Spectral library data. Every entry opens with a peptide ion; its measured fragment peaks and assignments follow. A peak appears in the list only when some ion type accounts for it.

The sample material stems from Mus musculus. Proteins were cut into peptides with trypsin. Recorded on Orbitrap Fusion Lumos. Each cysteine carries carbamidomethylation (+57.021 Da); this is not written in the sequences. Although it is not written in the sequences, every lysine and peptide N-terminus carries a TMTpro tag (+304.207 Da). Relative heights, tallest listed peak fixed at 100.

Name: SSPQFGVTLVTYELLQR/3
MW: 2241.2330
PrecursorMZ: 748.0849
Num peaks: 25
120.080 59 F immonium
136.075 23 Y immonium
175.118 25 y_1
201.123 11 internal VT
226.118 10 internal PQ
303.177 11 y_2
305.214 25 tag ion
392.246 13 b_1
416.260 10 y_3
461.267 15 b_2-H2O
479.278 51 b_2
529.345 19 y_4
658.387 14 y_5
704.388 100 b_4
821.451 35 y_6
851.457 34 b_5
891.452 25 b_6-NH3
908.478 73 b_6
922.497 68 y_7
1007.547 13 b_7
1021.565 57 y_8
1090.581 18 b_8-H2O
1108.594 15 b_8
1134.649 21 y_9
1235.697 37 y_10
Posterior probability: 99%

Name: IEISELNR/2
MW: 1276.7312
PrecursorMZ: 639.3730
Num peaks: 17
158.092 23 y_1-NH3
175.118 99 y_1
272.135 28 y_2-NH3
289.161 13 y_2
305.214 60 tag ion
390.303 21 a_1
402.245 50 y_3
418.298 48 b_1
547.340 68 b_2
618.319 14 y_5
660.424 40 b_3
729.445 15 b_4-H2O
731.403 56 y_6
747.455 24 b_4
860.445 30 y_7
876.497 38 b_5
1277.737 100 precursor
Posterior probability: 99%

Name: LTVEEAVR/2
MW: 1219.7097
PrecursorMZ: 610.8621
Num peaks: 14
158.092 17 y_1-NH3
175.119 100 y_1
257.160 10 y_2-NH3
305.214 29 tag ion
345.224 35 y_3
390.303 11 a_1
418.298 22 b_1
474.266 38 y_4
519.345 16 b_2
618.414 20 b_3
747.456 32 b_4
803.425 22 y_7
876.498 29 b_5
947.534 22 b_6
Posterior probability: 99%

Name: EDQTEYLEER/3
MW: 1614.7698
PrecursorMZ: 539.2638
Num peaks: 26
136.075 84 Y immonium
158.092 18 y_1-NH3
175.119 67 y_1
231.097 11 internal TE
249.159 18 internal YL-CO
277.154 9 internal YL
287.134 9 y_2-NH3
304.161 72 y_2
305.214 31 tag ion
406.261 12 a_1
415.193 9 y_3-H2O
416.177 9 y_3-NH3
433.203 45 y_3
434.256 56 b_1
531.272 10 b_2-H2O
546.287 68 y_4
549.283 100 b_2
649.346 14 a_3
677.341 53 b_3
709.350 99 y_5
760.377 23 b_4-H2O
778.388 12 b_4
820.380 18 y_6-H2O
838.391 34 y_6
907.430 17 b_5
939.438 16 y_7
Posterior probability: 99%

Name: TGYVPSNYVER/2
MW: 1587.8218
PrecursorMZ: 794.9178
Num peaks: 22
136.075 40 Y immonium
158.092 16 y_1-NH3
175.118 100 y_1
281.124 22 internal PSN-H2O
299.134 37 internal PSN
305.214 30 tag ion
365.145 12 internal SNY
406.261 25 b_1
462.197 60 internal PSNY
463.282 19 b_2
561.266 28 internal PSNYV
566.290 19 y_4
598.351 33 a_3
626.346 64 b_3
663.309 15 y_5-NH3
697.419 17 a_4
725.414 78 b_4
847.391 29 y_7-NH3
864.418 64 y_7
963.485 13 y_8
1023.544 17 b_7
1183.571 31 y_10
Posterior probability: 99%

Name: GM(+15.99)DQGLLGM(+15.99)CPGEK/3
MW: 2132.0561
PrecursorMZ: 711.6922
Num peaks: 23
155.081 5 internal PG
205.064 9 internal GM(+15.99)
305.214 14 tag ion
362.235 7 b_1
451.319 43 y_1
509.270 9 b_2
560.299 14 b_3-CH4SO
580.361 13 y_2
624.297 12 b_3
637.383 29 y_3
688.358 6 b_4-CH4SO
734.435 88 y_4
745.379 24 b_5-CH4SO
752.355 12 b_4
809.376 100 b_5
858.462 20 b_6-CH4SO
894.465 33 y_5
922.460 32 b_6
971.546 10 b_7-CH4SO
1028.567 6 b_8-CH4SO
1034.524 5 y_7-CH4SO
1035.542 11 b_7
1092.564 6 b_8
Posterior probability: 99%